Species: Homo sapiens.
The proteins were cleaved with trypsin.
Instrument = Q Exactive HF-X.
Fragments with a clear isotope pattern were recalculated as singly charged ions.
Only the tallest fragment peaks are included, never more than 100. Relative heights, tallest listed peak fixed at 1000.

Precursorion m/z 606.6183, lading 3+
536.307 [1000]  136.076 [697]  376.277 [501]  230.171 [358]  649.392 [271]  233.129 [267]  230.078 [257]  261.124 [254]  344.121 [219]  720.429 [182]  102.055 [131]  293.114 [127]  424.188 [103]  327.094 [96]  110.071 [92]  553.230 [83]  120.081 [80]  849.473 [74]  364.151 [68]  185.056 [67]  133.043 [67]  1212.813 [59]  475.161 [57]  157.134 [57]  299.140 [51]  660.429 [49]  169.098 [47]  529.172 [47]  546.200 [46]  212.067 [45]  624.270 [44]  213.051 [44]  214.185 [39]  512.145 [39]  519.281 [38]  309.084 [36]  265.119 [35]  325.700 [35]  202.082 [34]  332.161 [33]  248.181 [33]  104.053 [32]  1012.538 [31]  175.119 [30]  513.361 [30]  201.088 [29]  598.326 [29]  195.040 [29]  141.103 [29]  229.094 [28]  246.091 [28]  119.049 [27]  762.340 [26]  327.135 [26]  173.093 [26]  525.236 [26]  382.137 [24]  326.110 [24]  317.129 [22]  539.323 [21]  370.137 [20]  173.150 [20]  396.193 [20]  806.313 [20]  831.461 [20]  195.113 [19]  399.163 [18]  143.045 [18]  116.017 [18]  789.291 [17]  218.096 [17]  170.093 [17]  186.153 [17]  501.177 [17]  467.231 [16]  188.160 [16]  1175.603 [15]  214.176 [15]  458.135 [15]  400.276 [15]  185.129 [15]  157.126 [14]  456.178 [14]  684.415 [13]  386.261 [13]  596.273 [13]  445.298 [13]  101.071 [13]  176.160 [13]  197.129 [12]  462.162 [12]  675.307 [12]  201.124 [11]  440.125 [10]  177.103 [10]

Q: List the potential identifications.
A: DNNMAPYYEALC[Carbamidomethyl]K[TMT6plex]
P(correct): 0.99
Could also be: nothing close

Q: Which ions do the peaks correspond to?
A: 102.055 is imm E; 104.053 is imm M; 133.043 is imm C(cam); 136.076 is imm Y; 141.103 is internal AP-28; 157.134 is internal AL-28; 169.098 is internal AP; 173.093 is internal EA-28; 185.129 is internal AL; 201.088 is internal EA; 202.082 is a2; 212.067 is b2-18; 213.051 is b2-17; 218.096 is internal NM-28; 229.094 is internal NN; 230.078 is b2; 230.171 is intact tag; 233.129 is internal PY-28; 246.091 is internal NM; 261.124 is internal PY; 265.119 is internal YE-28; 293.114 is internal YE; 299.140 is internal YY-28; 317.129 is internal NMA; 326.110 is b3-18; 327.094 is b3-17; 327.135 is internal YY; 332.161 is internal APY; 344.121 is b3; 364.151 is internal YEA; 376.277 is y1; 424.188 is internal PYY; 456.178 is internal YYE; 458.135 is b4-17; 475.161 is b4; 519.281 is y2-17; 529.172 is b5-17; 536.307 is y2; 546.200 is b5; 553.230 is internal PYYE; 624.270 is internal PYYEA; 649.392 is y3; 720.429 is y4; 789.291 is b7-17; 806.313 is b7; 831.461 is y5-18; 849.473 is y5; 1012.538 is y6; 1175.603 is y7